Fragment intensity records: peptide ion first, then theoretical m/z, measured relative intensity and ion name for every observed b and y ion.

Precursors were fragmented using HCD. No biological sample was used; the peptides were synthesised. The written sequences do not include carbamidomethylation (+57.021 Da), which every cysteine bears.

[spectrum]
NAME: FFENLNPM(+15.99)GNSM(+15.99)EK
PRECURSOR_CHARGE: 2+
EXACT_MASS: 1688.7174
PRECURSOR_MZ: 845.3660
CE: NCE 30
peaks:
925.375;1.000 = y8
1039.418;0.390 = y9
295.144;0.280 = b2
681.287;0.180 = y6
651.314;0.170 = b5
538.230;0.140 = b4
424.187;0.100 = b3
463.191;0.100 = y8(2+)
510.223;0.100 = y4
765.357;0.090 = b6
1152.502;0.080 = y10
1266.545;0.080 = y11
828.323;0.070 = y7
1395.588;0.060 = y12
147.113;0.040 = y1
276.155;0.030 = y2
423.191;0.030 = y3
624.266;0.030 = y5
1267.541;0.030 = b11
520.213;0.020 = y9(2+)

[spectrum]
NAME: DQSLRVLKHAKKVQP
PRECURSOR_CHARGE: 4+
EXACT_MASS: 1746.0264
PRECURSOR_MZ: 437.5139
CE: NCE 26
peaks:
501.988;1.000 = y13(3+)
116.071;0.360 = y1
544.662;0.180 = b14(3+)
244.093;0.120 = b2
404.245;0.110 = y7(2+)
472.977;0.060 = y12(3+)
435.282;0.030 = y11(3+)
335.716;0.020 = y6(2+)
524.835;0.020 = y9(2+)
574.369;0.020 = y10(2+)
670.425;0.020 = y6
471.293;0.010 = y4
599.388;0.010 = y5
940.557;0.010 = b8

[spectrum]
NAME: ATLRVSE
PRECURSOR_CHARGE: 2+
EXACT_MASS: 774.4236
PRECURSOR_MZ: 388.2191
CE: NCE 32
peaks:
603.346;1.000 = y5
704.394;0.440 = y6
490.262;0.280 = y4
148.060;0.210 = y1
442.277;0.170 = b4
235.092;0.140 = y2
173.092;0.130 = b2
541.346;0.040 = b5
628.378;0.030 = b6

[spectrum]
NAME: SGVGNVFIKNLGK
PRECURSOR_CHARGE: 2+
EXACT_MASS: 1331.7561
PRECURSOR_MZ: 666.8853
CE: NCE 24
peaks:
819.509;1.000 = y7
545.324;0.640 = y10(2+)
559.356;0.360 = y5
204.134;0.330 = y2
594.859;0.330 = y11(2+)
514.262;0.320 = b6
918.577;0.300 = y8
1089.641;0.280 = y10
431.261;0.220 = y4
672.440;0.220 = y6
1129.636;0.210 = b11
1032.620;0.170 = y9
623.369;0.150 = y12(2+)
244.129;0.140 = b3
415.194;0.140 = b5
147.113;0.120 = y1
317.218;0.120 = y3
774.414;0.120 = b8
516.814;0.110 = y9(2+)
1186.658;0.110 = b12
301.151;0.090 = b4
1016.552;0.080 = b10
661.330;0.060 = b7
902.509;0.040 = b9
145.061;0.020 = b2